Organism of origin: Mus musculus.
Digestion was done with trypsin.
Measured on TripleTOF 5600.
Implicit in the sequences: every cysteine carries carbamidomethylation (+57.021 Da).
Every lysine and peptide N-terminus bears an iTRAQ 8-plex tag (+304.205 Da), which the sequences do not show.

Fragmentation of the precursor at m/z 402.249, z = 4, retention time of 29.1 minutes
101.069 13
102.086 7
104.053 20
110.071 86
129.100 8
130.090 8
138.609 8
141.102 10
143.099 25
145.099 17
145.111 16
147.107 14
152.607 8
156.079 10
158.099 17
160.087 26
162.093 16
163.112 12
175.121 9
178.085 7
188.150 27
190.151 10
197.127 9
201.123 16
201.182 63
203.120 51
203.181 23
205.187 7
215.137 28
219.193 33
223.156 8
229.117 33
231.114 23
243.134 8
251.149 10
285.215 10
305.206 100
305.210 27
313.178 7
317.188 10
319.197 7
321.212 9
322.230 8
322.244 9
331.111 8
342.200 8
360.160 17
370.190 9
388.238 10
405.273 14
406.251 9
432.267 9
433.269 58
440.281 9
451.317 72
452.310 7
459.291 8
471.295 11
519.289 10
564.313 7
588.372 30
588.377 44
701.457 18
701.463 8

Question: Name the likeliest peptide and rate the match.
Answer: QMVEILHK - probable, 90%

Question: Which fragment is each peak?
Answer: y1 (451.317); y2 (588.377); y3 (701.463); b1 (433.269); b2 (564.313); a1 (405.273); int. VEI (342.200); int. MVE (360.160); immonium Q (101.069); immonium M (104.053); immonium H (110.071); cleaved tag (305.210)

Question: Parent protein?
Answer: Glutaredoxin-3 (Glrx3, Q9CQM9), residues 166 to 173.

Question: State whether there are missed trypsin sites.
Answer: None present.

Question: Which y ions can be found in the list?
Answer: y1, y2 and y3.

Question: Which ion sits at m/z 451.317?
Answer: m/z 451.317 is due to y1, that is, the last residue (K), charge 1+.